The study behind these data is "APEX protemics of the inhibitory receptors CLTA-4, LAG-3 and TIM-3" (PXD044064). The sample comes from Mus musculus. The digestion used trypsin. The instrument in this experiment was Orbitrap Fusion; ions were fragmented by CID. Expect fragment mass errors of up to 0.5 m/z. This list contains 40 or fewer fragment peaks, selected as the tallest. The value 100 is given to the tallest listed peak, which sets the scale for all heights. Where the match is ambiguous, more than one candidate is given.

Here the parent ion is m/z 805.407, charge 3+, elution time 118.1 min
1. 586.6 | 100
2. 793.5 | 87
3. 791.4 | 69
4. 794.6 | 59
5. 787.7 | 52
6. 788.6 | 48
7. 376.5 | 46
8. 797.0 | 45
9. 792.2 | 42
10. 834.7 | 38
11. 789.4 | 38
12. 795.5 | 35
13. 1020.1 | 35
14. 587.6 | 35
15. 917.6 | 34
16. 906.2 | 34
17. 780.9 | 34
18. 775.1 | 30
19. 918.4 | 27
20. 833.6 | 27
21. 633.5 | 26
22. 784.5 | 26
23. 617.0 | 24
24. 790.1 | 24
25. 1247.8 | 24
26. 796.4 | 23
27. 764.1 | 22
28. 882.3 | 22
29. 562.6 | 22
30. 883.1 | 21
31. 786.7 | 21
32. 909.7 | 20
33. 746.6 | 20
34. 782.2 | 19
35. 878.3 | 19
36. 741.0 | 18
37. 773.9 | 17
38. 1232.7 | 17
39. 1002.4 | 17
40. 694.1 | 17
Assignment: (tmt)-LASGEDDPFASDFSC(cam)PIK(tmt) (prob. 0.90)
PTMs: a TMT 6/10/11-plex tag on the N-terminus, carbamidomethylation on C15 and a TMT 6/10/11-plex tag on K18
Molecular formula: C101[13C]8H166N22[15N]2O35S
Calculated monoisotopic mass: 2413.1877 Da
Bonds covered: 6 of 17
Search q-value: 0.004
Observed mass: 2413.199 Da
Interpreted peaks:
1. 586.6 | 100 [y3]
2. 793.5 | 87 [none]
3. 791.4 | 69 [b13^2]
4. 794.6 | 59 [none]
5. 787.7 | 52 [none]
6. 788.6 | 48 [none]
7. 376.5 | 46 [y1]
8. 797.0 | 45 [none]
9. 792.2 | 42 [none]
10. 834.7 | 38 [none]
11. 789.4 | 38 [none]
12. 795.5 | 35 [none]
13. 1020.1 | 35 [b17^2]
14. 587.6 | 35 [y3 isotope]
15. 917.6 | 34 [b7]
16. 906.2 | 34 [b15-H2O^2]
17. 780.9 | 34 [none]
18. 775.1 | 30 [none]
19. 918.4 | 27 [none]
20. 833.6 | 27 [y5]
21. 633.5 | 26 [none]
22. 784.5 | 26 [b6-H2O]
23. 617.0 | 24 [b10^2]
24. 790.1 | 24 [none]
25. 1247.8 | 24 [none]
26. 796.4 | 23 [none]
27. 764.1 | 22 [none]
28. 882.3 | 22 [none]
29. 562.6 | 22 [none]
30. 883.1 | 21 [none]
31. 786.7 | 21 [none]
32. 909.7 | 20 [none]
33. 746.6 | 20 [y4]
34. 782.2 | 19 [none]
35. 878.3 | 19 [none]
36. 741.0 | 18 [none]
37. 773.9 | 17 [none]
38. 1232.7 | 17 [b10]
39. 1002.4 | 17 [none]
40. 694.1 | 17 [none]